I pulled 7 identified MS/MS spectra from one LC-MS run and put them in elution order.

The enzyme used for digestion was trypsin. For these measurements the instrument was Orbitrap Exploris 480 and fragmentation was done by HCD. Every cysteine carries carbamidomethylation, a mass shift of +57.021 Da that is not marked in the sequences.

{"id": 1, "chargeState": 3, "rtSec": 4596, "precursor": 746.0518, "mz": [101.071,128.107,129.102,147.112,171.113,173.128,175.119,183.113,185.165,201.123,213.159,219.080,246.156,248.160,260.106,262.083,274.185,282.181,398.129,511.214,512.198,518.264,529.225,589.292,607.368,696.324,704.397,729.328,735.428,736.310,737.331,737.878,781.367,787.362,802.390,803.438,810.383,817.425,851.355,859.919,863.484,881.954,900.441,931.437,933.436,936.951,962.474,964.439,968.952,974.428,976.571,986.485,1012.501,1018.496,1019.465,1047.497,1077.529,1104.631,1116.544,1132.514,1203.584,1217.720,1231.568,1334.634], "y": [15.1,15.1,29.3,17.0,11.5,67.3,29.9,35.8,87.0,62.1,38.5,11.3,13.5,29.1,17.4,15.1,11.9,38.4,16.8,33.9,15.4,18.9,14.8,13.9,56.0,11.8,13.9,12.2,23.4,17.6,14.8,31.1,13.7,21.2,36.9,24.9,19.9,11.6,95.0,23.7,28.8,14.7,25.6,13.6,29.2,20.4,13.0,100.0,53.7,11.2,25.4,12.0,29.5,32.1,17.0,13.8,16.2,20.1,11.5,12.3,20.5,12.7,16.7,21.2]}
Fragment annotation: {"101.071": "imm(Q)", "175.119": "y1+", "185.165": "a2+", "213.159": "b2+", "274.185": "y2+", "607.368": "y5+", "735.428": "y6+", "817.425": "y14++", "863.484": "y7+", "881.954": "y15++", "976.571": "y8+", "1012.501": "y17++", "1104.631": "y9+", "1132.514": "b10+", "1217.720": "y10+"}
Proposed sequence: VITCEDTAELQLQQPHVVR (0.99)
Bonds covered: 11 of 18
Measured neutral mass: 2235.134 Da
Probably co-isolated: EGDNLLDM[Oxidation]DEVAR/2 at m/z 746.83, with y2+ 246.156, b5+ 529.225, y5+ 589.292, y7+ 851.355, y8+ 964.439, y9+ 1077.529

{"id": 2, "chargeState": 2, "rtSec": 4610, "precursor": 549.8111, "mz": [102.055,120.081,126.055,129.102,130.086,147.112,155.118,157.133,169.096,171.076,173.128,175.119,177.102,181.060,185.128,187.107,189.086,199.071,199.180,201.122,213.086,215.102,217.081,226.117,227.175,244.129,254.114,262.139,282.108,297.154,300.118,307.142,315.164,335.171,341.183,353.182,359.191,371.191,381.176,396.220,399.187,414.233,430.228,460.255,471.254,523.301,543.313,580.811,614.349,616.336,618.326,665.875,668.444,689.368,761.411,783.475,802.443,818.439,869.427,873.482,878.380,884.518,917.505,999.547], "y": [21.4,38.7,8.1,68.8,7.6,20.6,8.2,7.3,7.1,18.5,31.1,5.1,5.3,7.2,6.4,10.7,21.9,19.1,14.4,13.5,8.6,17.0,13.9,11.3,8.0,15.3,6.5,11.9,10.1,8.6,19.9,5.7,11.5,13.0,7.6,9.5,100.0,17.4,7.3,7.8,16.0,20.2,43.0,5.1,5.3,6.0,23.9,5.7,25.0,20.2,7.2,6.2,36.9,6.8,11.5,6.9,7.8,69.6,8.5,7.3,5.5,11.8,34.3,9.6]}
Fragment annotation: {"175.119": "y1+", "187.107": "a2+", "215.102": "b2+", "668.444": "y6+", "783.475": "y7+", "884.518": "y8+", "999.547": "y9+"}
Proposed sequence: VDTDPVLLAR (0.90)
Bonds covered: 5 of 9
Measured neutral mass: 1097.608 Da
Probably co-isolated: ESTVADKVGFALAPDK/3 at m/z 549.96, with y1+ 147.112, b2+ 217.081, y2+ 262.139, y3+ 359.191, y4+ 430.228, y5+ 543.313, y6+ 614.349, y8+ 818.439, y9+ 917.505

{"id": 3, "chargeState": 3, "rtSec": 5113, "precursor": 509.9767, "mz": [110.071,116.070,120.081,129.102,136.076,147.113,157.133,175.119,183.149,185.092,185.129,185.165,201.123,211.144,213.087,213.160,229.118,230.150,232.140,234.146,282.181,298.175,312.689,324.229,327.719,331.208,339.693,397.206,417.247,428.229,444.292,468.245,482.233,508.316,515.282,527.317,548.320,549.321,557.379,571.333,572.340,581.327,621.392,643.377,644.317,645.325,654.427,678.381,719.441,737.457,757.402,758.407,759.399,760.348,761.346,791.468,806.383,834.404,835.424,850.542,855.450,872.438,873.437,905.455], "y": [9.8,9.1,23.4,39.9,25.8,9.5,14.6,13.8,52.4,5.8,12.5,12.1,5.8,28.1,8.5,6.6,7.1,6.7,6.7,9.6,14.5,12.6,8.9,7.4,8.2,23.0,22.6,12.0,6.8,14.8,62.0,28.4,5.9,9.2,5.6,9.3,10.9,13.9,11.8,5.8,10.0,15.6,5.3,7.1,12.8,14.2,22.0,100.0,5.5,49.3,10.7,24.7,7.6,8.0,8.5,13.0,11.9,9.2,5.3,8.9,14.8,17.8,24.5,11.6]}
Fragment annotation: {"129.102": "y1-H2O+", "136.076": "imm(Y)", "147.113": "y1+", "230.150": "b2+", "234.146": "y2+", "282.181": "internal PIA", "298.175": "internal PIS", "312.689": "b6++", "324.229": "internal PLL", "339.693": "y6++", "397.206": "y3+", "468.245": "y4+", "508.316": "internal PISPL", "527.317": "b5+", "581.327": "y5+", "621.392": "internal PISPLL", "678.381": "y6+", "719.441": "b7-H2O+", "737.457": "b7+", "791.468": "y7+", "850.542": "b8+"}
Proposed sequence: TKPISPLLPIAYSK (0.99)
Bonds covered: 10 of 13
Measured neutral mass: 1526.908 Da

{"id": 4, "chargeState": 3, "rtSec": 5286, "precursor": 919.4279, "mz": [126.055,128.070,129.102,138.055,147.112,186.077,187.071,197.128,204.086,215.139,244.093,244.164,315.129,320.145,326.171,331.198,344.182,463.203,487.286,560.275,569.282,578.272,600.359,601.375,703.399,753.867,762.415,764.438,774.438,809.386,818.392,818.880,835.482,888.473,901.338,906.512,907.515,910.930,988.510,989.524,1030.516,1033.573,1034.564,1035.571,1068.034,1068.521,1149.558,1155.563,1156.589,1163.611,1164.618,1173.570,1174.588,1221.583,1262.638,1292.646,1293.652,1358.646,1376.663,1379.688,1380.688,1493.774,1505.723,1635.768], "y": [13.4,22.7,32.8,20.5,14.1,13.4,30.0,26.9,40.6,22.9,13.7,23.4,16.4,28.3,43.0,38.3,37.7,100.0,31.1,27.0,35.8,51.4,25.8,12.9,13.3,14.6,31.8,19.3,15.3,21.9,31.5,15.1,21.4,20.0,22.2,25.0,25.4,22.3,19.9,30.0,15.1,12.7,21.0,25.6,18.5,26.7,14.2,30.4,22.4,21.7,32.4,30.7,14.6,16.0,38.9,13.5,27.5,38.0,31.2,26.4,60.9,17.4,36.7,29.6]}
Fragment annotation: {"129.102": "y1-H2O+", "147.112": "y1+", "315.129": "b4+", "703.399": "y7+", "774.438": "y8+", "818.880": "b16++", "888.473": "y9+", "989.524": "y10+", "1068.034": "y20++", "1149.558": "y21++", "1221.583": "y23++", "1505.723": "y15+"}
Proposed sequence: GAGEGSYSWDLKPNSSMTNATVADAVK (0.90)
Bonds covered: 10 of 26
From protein: Conserved hypothetical exported protein (RL1227, Q1MJY7)
Measured neutral mass: 2755.262 Da
Probably co-isolated: LTELSEEQAAYIGVSPK/2 at m/z 917.97, with b2+ 215.139, y2+ 244.164, y3+ 331.198, b3+ 344.182, y5+ 487.286, y10+ 1033.573

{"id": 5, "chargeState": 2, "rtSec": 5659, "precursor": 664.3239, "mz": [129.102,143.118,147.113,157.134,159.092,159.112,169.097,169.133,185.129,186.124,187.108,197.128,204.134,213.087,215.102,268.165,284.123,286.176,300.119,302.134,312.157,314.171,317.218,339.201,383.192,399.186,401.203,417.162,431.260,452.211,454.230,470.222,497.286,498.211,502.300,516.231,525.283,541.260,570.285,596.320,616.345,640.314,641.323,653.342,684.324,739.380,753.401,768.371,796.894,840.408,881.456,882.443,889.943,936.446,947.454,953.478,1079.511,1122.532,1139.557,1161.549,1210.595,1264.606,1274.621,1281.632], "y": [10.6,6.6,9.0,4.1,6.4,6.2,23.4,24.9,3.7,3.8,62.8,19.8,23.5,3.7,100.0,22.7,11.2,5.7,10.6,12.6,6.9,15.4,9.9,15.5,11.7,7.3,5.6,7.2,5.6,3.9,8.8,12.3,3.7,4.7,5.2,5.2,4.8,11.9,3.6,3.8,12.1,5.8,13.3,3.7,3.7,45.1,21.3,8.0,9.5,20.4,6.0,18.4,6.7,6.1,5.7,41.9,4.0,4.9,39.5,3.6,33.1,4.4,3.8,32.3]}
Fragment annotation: {"157.134": "a2+", "185.129": "b2+", "383.192": "b4-CH4SO+", "653.342": "y5+", "768.371": "y6+", "881.456": "y7+"}
Proposed sequence: IADM[Oxidation]LDMAYIR (0.90)
Bonds covered: 4 of 10
Measured neutral mass: 1326.633 Da
Probably co-isolated: VDVSDPVAAWAEHNANLGK/3 at m/z 665.00, with y1+ 147.113, y2+ 204.134, b2+ 215.102, b3+ 314.171, y3+ 317.218, b4+ 401.203, y4+ 431.260, y5+ 502.300, b5+ 516.231, y6+ 616.345, y7+ 753.401, y8+ 882.443, y9+ 953.478, y10+ 1139.557, y11+ 1210.595, y12+ 1281.632

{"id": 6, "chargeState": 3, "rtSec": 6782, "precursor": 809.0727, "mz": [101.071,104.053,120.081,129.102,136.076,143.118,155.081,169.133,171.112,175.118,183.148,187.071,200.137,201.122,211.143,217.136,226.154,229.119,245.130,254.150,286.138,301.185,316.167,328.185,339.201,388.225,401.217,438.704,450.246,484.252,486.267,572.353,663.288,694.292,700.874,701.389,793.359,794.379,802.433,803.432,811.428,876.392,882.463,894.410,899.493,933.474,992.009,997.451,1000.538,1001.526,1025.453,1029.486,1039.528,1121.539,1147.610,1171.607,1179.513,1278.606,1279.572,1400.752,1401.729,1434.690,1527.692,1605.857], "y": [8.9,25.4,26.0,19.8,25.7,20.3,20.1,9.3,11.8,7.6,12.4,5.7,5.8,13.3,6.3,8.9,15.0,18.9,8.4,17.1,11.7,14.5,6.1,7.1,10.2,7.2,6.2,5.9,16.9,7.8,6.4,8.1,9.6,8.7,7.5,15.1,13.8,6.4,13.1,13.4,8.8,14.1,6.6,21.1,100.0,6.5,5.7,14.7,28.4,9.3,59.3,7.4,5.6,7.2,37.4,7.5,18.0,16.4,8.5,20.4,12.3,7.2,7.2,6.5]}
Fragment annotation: {"104.053": "imm(M)", "120.081": "imm(F)", "136.076": "imm(Y)", "155.081": "internal PG", "175.118": "y1+", "201.122": "internal VT", "254.150": "internal PGV", "388.225": "y4+", "401.217": "internal PGVF", "438.704": "b8-H2O++", "450.246": "y9++", "572.353": "y6+", "694.292": "b6+", "700.874": "y14++", "701.389": "y7+", "793.359": "b7+", "802.433": "y8+", "803.432": "y8+ 13C", "876.392": "b8-H2O+", "882.463": "y9-NH3+", "894.410": "b8+", "899.493": "y9+", "997.451": "a9+", "1000.538": "y10+", "1025.453": "b9+", "1147.610": "y11+", "1179.513": "b11+", "1278.606": "b12+", "1400.752": "y14+"}
Proposed sequence: ARDYGMVTMPGVFTPTEALAAAR (0.99)
Bonds covered: 13 of 22
Measured neutral mass: 2424.196 Da

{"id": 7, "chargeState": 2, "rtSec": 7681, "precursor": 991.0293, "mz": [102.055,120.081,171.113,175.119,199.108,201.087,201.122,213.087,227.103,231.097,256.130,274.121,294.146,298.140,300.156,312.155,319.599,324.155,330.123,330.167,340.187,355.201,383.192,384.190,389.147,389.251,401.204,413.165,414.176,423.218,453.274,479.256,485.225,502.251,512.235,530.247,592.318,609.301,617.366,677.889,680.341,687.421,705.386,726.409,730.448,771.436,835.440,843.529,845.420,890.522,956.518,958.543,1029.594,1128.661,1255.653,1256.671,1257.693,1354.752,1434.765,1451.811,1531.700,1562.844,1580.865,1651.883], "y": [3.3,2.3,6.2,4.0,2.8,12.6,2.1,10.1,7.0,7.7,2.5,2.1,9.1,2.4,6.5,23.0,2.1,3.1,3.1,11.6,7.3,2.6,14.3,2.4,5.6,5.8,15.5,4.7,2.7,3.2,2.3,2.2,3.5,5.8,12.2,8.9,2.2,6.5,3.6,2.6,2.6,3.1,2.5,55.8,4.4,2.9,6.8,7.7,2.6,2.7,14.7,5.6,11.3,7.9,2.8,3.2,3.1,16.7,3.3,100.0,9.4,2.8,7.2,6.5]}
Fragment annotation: {"102.055": "a1+", "171.113": "internal VA", "175.119": "y1+", "199.108": "internal EP-CO", "201.087": "internal AE", "201.122": "internal TV", "213.087": "b2-H2O+", "227.103": "internal EP", "231.097": "b2+", "298.140": "internal AEP", "300.156": "internal VAE", "312.155": "b3-H2O+", "324.155": "internal EPP", "330.167": "b3+", "383.192": "b4-H2O+", "389.251": "y3+", "401.204": "b4+", "502.251": "a5+", "512.235": "b5-H2O+", "530.247": "b5+", "617.366": "y5+", "677.889": "y12++", "726.409": "y13++", "730.448": "y6+", "843.529": "y7+", "1029.594": "y9+", "1128.661": "y10+", "1257.693": "y11+", "1354.752": "y12+", "1451.811": "y13+", "1562.844": "y14-H2O+", "1580.865": "y14+", "1651.883": "y15+"}
Proposed sequence: ETVAEPPEVADILLDLTR (0.99)
Bonds covered: 13 of 17
Measured neutral mass: 1980.044 Da